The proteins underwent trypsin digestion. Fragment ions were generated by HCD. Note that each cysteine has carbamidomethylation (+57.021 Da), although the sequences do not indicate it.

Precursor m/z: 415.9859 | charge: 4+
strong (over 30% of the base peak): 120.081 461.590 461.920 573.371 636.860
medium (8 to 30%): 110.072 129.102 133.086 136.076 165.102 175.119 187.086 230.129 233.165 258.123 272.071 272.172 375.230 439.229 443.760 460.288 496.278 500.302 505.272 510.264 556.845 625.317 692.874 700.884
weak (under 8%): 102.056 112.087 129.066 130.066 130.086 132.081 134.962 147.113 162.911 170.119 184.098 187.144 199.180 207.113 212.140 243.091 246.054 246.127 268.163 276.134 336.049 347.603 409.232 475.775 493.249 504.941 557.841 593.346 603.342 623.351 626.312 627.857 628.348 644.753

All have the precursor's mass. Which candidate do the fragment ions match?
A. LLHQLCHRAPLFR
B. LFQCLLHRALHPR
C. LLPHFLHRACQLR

The peptide is LFQCLLHRALHPR (B). How many b and y ions match? 2 for A, 11 for B and 2 for C.

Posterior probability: 0.99
Peak annotations: 110.072 Imm-H, 112.087 Imm-R-NH3, 120.081 Imm-F, 175.119 y1, 233.165 a2, 272.172 y2, 276.134 FQ internal, 375.230 y6^2, 409.232 y3, 443.760 y7^2, 496.278 b12^3, 500.302 y8^2, 556.845 y9^2, 593.346 y5, 628.348 y10-NH3^2, 636.860 y10^2, 700.884 y11^2